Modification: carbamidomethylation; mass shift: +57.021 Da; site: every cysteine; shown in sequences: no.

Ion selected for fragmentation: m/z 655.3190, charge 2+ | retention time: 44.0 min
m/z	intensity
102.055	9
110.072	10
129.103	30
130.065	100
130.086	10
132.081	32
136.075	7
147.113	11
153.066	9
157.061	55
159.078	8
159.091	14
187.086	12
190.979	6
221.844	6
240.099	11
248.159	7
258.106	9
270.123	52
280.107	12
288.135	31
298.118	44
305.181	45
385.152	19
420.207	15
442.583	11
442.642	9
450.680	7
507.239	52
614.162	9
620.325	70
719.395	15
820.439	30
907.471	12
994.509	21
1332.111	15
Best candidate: EWSSTVLSDGTK (99%)
Modifications: none
Chemical formula: C56H88N14O22
Calculated mass: 1308.6198 Da
Explained intensity: 54%
Source protein: Methyl-accepting transducer domain-containing protein (HMPREF9195_01904, A0AA87TEG9)
Protein positions: 75-86
Observed mass: 1308.623 Da
Stretches of unproven order: E1-W2
Peak labels:
147.113  y1
248.159  y2
305.181  y3
420.207  y4
507.239  y5
620.325  y6
719.395  y7
820.439  y8
907.471  y9
994.509  y10
129.103  y1-H2O
130.086  y1-NH3
298.118  b2-H2O
385.152  b3-H2O
102.055  a1
288.135  a2
159.078  internal GT
159.091  imm W

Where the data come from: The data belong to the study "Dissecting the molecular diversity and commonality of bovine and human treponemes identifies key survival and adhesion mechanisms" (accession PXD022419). Sample conditions: material: cell pellet. The digestion used trypsin. Spectra were acquired on Q Exactive.